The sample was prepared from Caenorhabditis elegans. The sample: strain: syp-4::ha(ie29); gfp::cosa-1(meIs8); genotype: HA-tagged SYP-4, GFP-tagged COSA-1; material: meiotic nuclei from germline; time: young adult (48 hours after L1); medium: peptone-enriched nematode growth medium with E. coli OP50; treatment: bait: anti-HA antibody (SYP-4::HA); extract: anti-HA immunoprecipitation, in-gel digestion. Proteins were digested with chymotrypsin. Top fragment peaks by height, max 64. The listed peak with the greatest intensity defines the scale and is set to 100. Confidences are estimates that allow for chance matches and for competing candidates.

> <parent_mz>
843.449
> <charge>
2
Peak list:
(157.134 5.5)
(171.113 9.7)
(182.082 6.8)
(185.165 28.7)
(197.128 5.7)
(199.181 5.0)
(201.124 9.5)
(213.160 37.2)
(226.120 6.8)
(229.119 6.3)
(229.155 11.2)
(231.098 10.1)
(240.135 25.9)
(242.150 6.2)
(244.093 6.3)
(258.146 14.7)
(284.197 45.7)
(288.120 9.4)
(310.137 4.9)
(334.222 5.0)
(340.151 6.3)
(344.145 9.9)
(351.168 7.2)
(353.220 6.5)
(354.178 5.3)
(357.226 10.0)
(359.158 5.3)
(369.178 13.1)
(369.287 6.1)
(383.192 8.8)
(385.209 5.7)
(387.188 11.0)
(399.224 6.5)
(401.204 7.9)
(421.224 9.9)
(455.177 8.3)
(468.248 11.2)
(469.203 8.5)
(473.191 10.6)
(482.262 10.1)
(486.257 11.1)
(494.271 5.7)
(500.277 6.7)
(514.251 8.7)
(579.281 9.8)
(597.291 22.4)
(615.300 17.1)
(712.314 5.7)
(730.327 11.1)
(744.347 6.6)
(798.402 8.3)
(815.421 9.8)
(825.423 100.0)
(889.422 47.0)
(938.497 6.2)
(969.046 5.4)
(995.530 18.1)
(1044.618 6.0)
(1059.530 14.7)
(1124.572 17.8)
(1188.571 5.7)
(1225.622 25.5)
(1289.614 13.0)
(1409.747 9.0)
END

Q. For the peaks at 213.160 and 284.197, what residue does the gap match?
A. With a residue mass of 71.037, alanine (A) matches the gap of 71.037.

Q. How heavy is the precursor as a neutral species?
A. Take the m/z, subtract 1.00728, multiply what remains by 2, and you get 1684.883 Da.

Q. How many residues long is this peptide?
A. Peptide length = 15 residues.

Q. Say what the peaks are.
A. y7-CH4SO at 825.423, y7 at 889.422, b3 at 284.197, b2 at 213.160, a2 at 185.165, y11-CH4SO at 1225.622, y9-CH4SO at 995.530, y10-CH4SO at 1124.572, y9 at 1059.530, y11 at 1289.614, y3-CH4SO at 357.226, y3 at 421.224, internal TEG at 288.120, y13-CH4SO at 1409.747, internal PQQD at 469.203, internal ITEG at 401.204, y10 at 1188.571, internal PQQ at 354.178

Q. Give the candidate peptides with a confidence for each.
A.
  IVAITEGIPQQDM[Oxidation]VR, 99%

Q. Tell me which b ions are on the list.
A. b2 and b3.

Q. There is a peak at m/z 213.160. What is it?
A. The ion observed at m/z 213.160 is b2. It represents the first 2 residues (IV), charge 1+.